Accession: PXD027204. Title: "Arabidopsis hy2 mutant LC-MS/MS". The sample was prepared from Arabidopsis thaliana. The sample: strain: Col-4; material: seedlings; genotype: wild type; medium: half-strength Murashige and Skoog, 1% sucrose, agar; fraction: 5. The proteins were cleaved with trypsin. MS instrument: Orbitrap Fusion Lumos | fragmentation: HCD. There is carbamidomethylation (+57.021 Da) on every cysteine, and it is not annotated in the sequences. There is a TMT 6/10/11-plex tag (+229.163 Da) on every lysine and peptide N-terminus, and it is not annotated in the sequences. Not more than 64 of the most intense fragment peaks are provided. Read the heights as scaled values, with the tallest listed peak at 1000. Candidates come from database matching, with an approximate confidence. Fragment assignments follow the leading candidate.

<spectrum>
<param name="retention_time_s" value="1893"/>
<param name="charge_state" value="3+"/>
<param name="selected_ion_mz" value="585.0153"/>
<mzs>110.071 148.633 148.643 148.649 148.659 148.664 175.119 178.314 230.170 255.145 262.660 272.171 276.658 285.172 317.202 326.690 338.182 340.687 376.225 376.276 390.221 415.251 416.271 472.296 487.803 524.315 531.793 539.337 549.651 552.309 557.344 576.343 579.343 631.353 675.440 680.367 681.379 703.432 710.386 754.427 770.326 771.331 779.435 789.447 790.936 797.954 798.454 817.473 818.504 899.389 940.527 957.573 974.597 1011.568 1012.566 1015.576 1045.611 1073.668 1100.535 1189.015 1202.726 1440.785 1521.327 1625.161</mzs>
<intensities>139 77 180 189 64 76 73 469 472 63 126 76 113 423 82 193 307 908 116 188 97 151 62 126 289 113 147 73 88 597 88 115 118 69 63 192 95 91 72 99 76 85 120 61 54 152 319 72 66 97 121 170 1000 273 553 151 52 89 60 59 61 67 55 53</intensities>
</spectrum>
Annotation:
  110.071 Imm-H
  175.119 y1
  230.170 whole tag
  255.145 y2-NH3
  272.171 y2
  276.658 b4^2
  340.687 b5^2
  390.221 b6^2
  415.251 b3
  487.803 y6^2
  524.315 a4
  552.309 b4
  579.343 precursor-NH3^3
  680.367 b5
  703.432 internal PTFK
  779.435 b6
  957.573 y6-NH3
  974.597 y6
  1073.668 y7
What it could be:
1. GAGHQVPTFKPR (99%)
Mods: only the fixed ones
Formula: C74[13C]8H131N21[15N]2O19
Monoisotopic mass: 1752.0201 Da
Bonds covered: 6 of 11
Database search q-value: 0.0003
Precursor neutral mass: 1752.024 Da
Residues whose order the peaks leave open: G1-G3, P7-K10